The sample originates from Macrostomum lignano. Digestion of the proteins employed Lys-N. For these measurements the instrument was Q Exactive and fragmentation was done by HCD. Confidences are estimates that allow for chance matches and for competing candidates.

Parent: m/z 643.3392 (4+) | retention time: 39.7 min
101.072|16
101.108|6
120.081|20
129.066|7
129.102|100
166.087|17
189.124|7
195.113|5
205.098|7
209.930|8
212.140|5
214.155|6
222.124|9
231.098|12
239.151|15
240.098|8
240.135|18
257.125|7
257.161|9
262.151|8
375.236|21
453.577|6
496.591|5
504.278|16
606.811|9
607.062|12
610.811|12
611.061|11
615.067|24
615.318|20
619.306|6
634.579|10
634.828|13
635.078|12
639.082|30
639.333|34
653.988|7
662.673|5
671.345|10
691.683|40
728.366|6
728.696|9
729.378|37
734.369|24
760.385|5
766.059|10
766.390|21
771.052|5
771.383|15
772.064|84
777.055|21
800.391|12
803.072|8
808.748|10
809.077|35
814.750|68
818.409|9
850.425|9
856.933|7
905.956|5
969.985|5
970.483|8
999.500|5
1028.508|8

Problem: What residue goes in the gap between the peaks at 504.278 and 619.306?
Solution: The gap equals 115.028 and corresponds to aspartate (D), which has a residue mass of 115.027.

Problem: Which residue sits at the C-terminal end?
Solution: L/I (leucine or isoleucine).

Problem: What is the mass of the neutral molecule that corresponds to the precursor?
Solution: 2569.328 Da, the result of (m/z minus 1.00728) times 4.

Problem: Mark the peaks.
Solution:
| m/z | ion |
|---|---|
| 375.236 | y3 |
| 504.278 | y4 |
| 619.306 | y5 |
| 453.577 | y11^3 |
| 496.591 | y12^3 |
| 662.673 | y16^3 |
| 691.683 | y17^3 |
| 729.378 | y18^3 |
| 772.064 | y19^3 |
| 814.750 | y20^3 |
| 257.161 | b2 |
| 606.811 | b10^2 |
| 671.345 | y11-NH3^2 |
| 800.391 | y13-NH3^2 |
| 856.933 | y14-NH3^2 |
| 1028.508 | y17-NH3^2 |
| 239.151 | b2-H2O |
| 240.135 | b2-NH3 |
| 101.108 | a1 |
| 639.082 | p-NH3^4 |
| 257.125 | int QQ |
| 101.072 | imm(Q) |
| 639.333 | p-NH3^4 M+1 |

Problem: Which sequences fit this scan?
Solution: KQQLSQQLEEARRNLEDESRL, probability 0.99

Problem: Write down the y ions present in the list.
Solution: y3, y4, y5, y11, y12, y16, y17, y18, y19 and y20.